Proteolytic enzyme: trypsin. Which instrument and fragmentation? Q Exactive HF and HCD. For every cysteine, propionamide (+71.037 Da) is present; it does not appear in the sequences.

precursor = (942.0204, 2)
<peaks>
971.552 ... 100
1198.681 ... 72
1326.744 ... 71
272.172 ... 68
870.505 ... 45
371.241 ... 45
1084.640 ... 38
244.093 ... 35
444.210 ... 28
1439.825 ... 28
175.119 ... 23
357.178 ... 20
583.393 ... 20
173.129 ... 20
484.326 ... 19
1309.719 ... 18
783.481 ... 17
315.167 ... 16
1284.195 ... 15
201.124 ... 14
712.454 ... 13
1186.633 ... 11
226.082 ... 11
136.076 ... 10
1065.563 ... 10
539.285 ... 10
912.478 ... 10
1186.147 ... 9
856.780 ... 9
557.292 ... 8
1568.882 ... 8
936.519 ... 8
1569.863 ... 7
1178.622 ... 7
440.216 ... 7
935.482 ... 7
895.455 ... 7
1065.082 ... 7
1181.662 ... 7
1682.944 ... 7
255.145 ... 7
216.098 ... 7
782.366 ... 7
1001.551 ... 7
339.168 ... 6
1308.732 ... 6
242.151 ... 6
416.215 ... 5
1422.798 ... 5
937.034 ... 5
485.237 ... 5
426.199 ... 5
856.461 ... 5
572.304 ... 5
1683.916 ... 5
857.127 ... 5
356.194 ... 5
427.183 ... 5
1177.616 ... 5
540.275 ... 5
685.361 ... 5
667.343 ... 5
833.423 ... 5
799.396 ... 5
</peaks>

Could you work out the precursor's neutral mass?
1882.026 Da; that is (m/z − 1.00728) times 2.

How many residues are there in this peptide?
Number of residues: 17.

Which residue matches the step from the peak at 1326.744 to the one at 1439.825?
Spacing 113.081 -> leucine or isoleucine (L/I), residue mass 113.084.

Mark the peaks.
{"a2": 173.129, "y1": 175.119, "b2": 201.124, "int NE-CO": 216.098, "int NE-H2O": 226.082, "int LQ": 242.151, "int NE": 244.093, "y2-NH3": 255.145, "y2": 272.172, "b3": 315.167, "int NEL-H2O": 339.168, "int LQN": 356.194, "int NEL": 357.178, "y3": 371.241, "a4": 416.215, "b4-H2O": 426.199, "b4-NH3": 427.183, "b4": 444.210, "y4": 484.326, "int NELQ": 485.237, "b5-H2O": 539.285, "b5": 557.292, "y5": 583.393, "b6-H2O": 667.343, "b7-NH3": 782.366, "y7": 783.481, "b7": 799.396, "y8": 870.505, "b8-NH3": 895.455, "b8": 912.478, "y9": 971.552, "y10": 1084.640, "y11-NH3": 1181.662, "y11": 1198.681, "y12-H2O": 1308.732, "y12-NH3": 1309.719, "y12": 1326.744, "y13-NH3": 1422.798, "y13": 1439.825}

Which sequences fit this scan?
1. TVNELQNLTSAEVIVPR - very strong, 99%

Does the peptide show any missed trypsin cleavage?
The peptide contains none.